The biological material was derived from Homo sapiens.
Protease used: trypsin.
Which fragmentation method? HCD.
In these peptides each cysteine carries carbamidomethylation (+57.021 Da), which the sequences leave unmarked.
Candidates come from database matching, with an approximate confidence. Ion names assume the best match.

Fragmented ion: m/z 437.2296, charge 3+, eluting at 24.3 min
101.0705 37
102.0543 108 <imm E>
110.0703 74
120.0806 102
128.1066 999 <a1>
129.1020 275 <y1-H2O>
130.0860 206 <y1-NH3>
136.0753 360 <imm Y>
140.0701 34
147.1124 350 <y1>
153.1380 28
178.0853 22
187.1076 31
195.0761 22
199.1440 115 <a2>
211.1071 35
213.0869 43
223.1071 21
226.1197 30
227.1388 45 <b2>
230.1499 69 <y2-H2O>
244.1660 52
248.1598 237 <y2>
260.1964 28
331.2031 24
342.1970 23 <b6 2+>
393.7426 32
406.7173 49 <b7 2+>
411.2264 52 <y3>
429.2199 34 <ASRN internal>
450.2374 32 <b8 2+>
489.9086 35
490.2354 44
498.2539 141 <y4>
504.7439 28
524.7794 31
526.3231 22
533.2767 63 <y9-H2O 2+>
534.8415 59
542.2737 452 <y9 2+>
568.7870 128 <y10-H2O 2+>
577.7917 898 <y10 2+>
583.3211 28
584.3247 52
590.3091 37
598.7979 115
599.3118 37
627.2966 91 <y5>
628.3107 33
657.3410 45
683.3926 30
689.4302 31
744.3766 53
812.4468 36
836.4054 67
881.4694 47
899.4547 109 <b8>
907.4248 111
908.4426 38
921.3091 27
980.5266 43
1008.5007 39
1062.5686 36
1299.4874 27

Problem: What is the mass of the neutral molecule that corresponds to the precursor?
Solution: Neutral mass: 1308.667 Da; formula: (m/z − 1.00728) × 3.

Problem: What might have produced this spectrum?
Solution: (ac)-LASRNVESYTK
Certainty: 0.99

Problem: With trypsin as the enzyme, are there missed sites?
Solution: 1, C-terminal to R4.

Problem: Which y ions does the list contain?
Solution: y1, y2, y3, y4, y5, y9 and y10.

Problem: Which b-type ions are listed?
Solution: b2, b6, b7 and b8.